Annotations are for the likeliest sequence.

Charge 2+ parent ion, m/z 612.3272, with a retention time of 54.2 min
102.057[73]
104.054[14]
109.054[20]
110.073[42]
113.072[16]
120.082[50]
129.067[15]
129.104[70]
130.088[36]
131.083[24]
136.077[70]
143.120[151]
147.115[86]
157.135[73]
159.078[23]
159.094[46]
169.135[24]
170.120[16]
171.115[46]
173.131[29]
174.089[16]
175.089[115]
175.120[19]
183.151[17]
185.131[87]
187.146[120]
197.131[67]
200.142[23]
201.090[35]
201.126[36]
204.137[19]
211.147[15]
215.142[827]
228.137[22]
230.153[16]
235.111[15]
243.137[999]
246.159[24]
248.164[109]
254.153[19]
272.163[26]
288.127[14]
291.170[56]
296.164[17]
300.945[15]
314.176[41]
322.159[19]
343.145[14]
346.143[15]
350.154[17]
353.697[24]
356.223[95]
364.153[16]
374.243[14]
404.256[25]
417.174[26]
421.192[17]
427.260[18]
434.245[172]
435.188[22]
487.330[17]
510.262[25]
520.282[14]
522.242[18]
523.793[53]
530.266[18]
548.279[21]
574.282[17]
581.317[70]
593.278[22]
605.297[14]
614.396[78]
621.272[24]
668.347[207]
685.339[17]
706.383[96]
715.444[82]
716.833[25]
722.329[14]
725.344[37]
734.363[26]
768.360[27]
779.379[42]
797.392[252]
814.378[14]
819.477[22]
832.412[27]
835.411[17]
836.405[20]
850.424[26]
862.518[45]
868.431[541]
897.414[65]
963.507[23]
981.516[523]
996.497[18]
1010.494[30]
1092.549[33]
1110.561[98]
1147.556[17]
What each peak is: y1 = 147.115 | y2 = 248.164 | y3 = 434.245 | y4 = 581.317 | y5 = 668.347 | y6 = 797.392 | y7 = 868.431 | y8 = 981.516 | y9 = 1110.561 | b2 = 243.137 | b3 = 356.223 | b4 = 427.260 | y1-H2O = 129.104 | y1-NH3 = 130.088 | y2-H2O = 230.153 | y6-H2O = 779.379 | y7-H2O = 850.424 | y8-H2O = 963.507 | y9-H2O = 1092.549 | a2 = 215.142 | int IA-CO = 157.135 | int IA = 185.131 | int AE = 201.090 | int SF = 235.111 | int EIA-H2O = 296.164 | int EIA = 314.176 | int ESF-H2O = 346.143 | int ESF = 364.153 | int SFW = 421.192 | int SFWT = 522.242 | Imm-E = 102.057 | Imm-F = 120.082 | Imm-W = 159.094
Best match: LEIAESFWTK, probability 99%
Mass error: +13.4 ppm; Neutral mass: 1222.640 Da; Residues whose order the peaks leave open: none

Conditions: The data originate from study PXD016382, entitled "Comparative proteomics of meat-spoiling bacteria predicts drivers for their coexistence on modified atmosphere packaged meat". Conditions of this sample: material: bacterial cells; medium: meat simulation medium; time: exponential growth phase. Cleaved with trypsin. The instrument was Q Exactive HF-X, and the fragmentation method was HCD.